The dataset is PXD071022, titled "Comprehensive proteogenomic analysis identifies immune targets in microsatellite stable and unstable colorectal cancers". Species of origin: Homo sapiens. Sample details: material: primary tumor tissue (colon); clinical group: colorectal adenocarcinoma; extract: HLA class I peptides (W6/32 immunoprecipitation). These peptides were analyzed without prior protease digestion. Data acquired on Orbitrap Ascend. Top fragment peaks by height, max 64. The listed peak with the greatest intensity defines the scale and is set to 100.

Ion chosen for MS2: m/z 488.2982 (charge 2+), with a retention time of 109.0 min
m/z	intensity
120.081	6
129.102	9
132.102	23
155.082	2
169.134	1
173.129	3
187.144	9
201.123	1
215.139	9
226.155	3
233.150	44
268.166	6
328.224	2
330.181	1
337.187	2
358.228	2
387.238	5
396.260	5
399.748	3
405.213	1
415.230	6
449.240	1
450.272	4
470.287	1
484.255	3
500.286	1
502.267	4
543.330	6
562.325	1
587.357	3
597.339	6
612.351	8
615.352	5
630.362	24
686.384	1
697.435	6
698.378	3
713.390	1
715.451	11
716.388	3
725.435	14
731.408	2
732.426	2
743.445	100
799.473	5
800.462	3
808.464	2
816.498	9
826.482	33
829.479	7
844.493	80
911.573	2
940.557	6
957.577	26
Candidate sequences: {"KPGLFSLTL": 0.99}
Molecular formula: C47H78N10O12
Theoretical neutral mass: 974.5801 Da
Precursor mass error: +1.8 ppm
Explained intensity: 77%
Backbone bonds with an ion: 6 of 8
From protein: Acid ceramidase (ASAH1, Q13510)
Organism: Homo sapiens
Residues whose order the peaks leave open: K1-P2, G3-L4
Peak annotations:
120.081	6	immonium F
129.102	9	n/a
132.102	23	y1
155.082	2	int PG
169.134	1	n/a
173.129	3	int SL-CO
187.144	9	n/a
201.123	1	int SL
215.139	9	y2-H2O
226.155	3	b2
233.150	44	y2
268.166	6	int PGL
328.224	2	y3-H2O
330.181	1	n/a
337.187	2	n/a
358.228	2	n/a
387.238	5	n/a
396.260	5	b4
399.748	3	n/a
405.213	1	int GLFS
415.230	6	n/a
449.240	1	int FSLT
450.272	4	n/a
470.287	1	n/a
484.255	3	n/a
500.286	1	n/a
502.267	4	int PGLFS
543.330	6	b5
562.325	1	y5-H2O
587.357	3	n/a
597.339	6	n/a
612.351	8	b6-H2O
615.352	5	int PGLFSL
630.362	24	b6
686.384	1	n/a
697.435	6	n/a
698.378	3	n/a
713.390	1	n/a
715.451	11	a7
716.388	3	n/a
725.435	14	b7-H2O
731.408	2	n/a
732.426	2	y7-H2O
743.445	100	b7
799.473	5	n/a
800.462	3	n/a
808.464	2	n/a
816.498	9	a8
826.482	33	b8-H2O
829.479	7	y8-H2O
844.493	80	b8
911.573	2	n/a
940.557	6	n/a
957.577	26	n/a